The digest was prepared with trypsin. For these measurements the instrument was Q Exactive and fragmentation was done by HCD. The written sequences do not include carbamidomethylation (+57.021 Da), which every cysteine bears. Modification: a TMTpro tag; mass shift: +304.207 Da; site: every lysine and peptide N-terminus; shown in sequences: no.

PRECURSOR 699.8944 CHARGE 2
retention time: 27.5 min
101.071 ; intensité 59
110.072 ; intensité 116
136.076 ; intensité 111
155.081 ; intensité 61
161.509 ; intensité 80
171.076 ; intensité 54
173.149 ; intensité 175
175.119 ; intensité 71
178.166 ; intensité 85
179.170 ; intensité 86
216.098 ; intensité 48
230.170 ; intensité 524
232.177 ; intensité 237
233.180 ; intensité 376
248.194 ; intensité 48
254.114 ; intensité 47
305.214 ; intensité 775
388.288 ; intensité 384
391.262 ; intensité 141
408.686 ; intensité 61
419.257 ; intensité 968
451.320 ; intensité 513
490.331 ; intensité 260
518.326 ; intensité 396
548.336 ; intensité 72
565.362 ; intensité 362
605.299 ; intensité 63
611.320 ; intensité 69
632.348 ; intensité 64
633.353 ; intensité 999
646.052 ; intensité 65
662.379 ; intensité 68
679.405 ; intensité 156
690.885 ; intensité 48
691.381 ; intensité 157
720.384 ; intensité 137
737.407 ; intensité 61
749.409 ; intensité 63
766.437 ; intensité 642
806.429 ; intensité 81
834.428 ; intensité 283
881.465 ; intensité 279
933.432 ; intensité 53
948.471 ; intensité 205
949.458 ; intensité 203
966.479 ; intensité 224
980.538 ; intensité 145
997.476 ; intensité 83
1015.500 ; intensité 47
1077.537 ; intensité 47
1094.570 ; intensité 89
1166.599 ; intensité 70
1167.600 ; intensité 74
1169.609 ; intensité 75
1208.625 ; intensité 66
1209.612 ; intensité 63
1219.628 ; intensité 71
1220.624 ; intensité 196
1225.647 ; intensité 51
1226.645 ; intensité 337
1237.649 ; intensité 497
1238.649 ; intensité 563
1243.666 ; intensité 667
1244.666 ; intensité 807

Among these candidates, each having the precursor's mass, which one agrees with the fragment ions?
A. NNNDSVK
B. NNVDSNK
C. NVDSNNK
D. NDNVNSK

Candidate C, NVDSNNK. Matched b and y ions: 4 for A, 6 for B, 12 for C and 4 for D.

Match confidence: 99%
Labelled peaks: 451.320 is y1 | 565.362 is y2 | 679.405 is y3 | 766.437 is y4 | 881.465 is y5 | 980.538 is y6 | 419.257 is b1 | 518.326 is b2 | 633.353 is b3 | 720.384 is b4 | 834.428 is b5 | 948.471 is b6 | 548.336 is y2-NH3 | 662.379 is y3-NH3 | 749.409 is y4-NH3 | 391.262 is a1 | 490.331 is a2 | 806.429 is a5 | 690.885 is p-H2O(2+) | 691.381 is p-NH3(2+) | 305.214 is tag ion